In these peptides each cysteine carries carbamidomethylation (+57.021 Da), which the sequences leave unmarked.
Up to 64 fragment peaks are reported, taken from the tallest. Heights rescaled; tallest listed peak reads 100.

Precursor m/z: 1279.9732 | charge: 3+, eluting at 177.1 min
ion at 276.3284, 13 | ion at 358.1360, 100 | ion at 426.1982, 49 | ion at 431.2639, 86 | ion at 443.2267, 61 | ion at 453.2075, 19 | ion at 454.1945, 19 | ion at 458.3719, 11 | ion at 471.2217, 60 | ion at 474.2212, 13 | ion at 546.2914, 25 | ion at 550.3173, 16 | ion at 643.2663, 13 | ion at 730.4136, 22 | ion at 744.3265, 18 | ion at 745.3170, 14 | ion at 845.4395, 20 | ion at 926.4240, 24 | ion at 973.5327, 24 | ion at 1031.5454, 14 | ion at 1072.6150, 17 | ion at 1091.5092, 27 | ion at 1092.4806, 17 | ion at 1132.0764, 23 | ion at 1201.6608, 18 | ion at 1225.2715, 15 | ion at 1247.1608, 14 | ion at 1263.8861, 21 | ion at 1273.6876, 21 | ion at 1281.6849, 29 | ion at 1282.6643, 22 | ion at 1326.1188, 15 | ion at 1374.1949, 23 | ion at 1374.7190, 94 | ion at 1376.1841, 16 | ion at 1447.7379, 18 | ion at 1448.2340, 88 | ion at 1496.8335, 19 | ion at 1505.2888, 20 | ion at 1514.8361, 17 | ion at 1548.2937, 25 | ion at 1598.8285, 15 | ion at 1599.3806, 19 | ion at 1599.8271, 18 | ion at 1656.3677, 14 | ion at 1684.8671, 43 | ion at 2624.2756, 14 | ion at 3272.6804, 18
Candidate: GGQDLGDTSLFGQAMVEAGETFLQLAEVKDALDANVK (confidence 90%)
Modified residues: none | Share of listed intensity explained: 49% | Bonds covered: 14 of 36 | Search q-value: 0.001 | Precursor neutral mass: 3836.898 Da
Explained peaks:
358.1360: b4
431.2639: y4
443.2267: a5
453.2075: b5-18
454.1945: b5-17
471.2217: b5
546.2914: y5
643.2663: b7
730.4136: y7
744.3265: b8
845.4395: y8
926.4240: b10-18
973.5327: y9
1072.6150: y10
1091.5092: b11
1201.6608: y11
1281.6849: y24(2+)
1374.1949: y26(2+)
1447.7379: y27(2+)
1496.8335: y14-17

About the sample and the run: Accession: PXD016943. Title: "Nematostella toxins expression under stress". The material is from Nematostella vectensis. The study asks how abiotic stress affects venom (toxin) production in the sea anemone Nematostella vectensis from populations along a latitudinal cline. For proteomics, female polyps from a Massachusetts and a North Carolina population were exposed to a combined stress (heat, salinity, UV) or kept at control conditions, and their proteomes were compared by label-free quantification, with control and stress samples run in pairs and technical triplicates. The sample: material: whole polyps (3 females pooled); strain: North Carolina population; treatment: control (20 °C, normal conditions). The proteins underwent trypsin digestion. Mass spectrometer Q Exactive, fragmentation HCD.